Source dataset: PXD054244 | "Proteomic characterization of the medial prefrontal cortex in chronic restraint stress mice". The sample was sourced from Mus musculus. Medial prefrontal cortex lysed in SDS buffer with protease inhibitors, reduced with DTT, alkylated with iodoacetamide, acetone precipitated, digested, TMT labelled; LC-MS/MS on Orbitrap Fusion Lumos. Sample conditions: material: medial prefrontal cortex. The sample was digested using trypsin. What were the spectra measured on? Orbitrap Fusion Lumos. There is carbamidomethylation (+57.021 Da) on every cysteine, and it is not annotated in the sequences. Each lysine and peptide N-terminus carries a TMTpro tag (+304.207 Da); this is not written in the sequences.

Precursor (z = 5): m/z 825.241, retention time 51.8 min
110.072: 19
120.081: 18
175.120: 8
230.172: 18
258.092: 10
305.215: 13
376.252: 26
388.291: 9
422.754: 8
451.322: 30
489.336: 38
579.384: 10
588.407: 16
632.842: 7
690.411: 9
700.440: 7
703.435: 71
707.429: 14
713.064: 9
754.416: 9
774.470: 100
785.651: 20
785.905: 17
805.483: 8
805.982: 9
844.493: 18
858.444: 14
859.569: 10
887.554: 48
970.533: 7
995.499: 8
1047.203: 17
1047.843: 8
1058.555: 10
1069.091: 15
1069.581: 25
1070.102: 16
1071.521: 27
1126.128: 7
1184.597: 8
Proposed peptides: {"AIVDALPPPCESACSLPTDVDKWFHQQK": "probable"}
Monoisotopic mass: 4121.1536 Da
Bonds covered: 11 of 27
Species: Mus musculus
Precursor neutral mass: 4121.169 Da
Residues the ladder does not order: P7-L16, P17-D21, K22-F24, H25-Q26
Identified fragments:
110.072: 19 H immonium
120.081: 18 F immonium
175.120: 8 unassigned
230.172: 18 unassigned
258.092: 10 int(PC)
305.215: 13 whole tag
376.252: 26 b_1+
388.291: 9 unassigned
422.754: 8 y_4++
451.322: 30 y_1+
489.336: 38 b_2+
579.384: 10 y_2+
588.407: 16 b_3+
632.842: 7 unassigned
690.411: 9 y_3-NH3+
700.440: 7 unassigned
703.435: 71 b_4+
707.429: 14 unassigned
713.064: 9 y_12+++
754.416: 9 unassigned
774.470: 100 b_5+
785.651: 20 unassigned
785.905: 17 unassigned
805.483: 8 y_7++
805.982: 9 y_7++ isotope
844.493: 18 y_4+
858.444: 14 unassigned
859.569: 10 unassigned
887.554: 48 b_6+
970.533: 7 unassigned
995.499: 8 unassigned
1047.203: 17 unassigned
1047.843: 8 unassigned
1058.555: 10 unassigned
1069.091: 15 y_12++
1069.581: 25 unassigned
1070.102: 16 unassigned
1071.521: 27 unassigned
1126.128: 7 unassigned
1184.597: 8 unassigned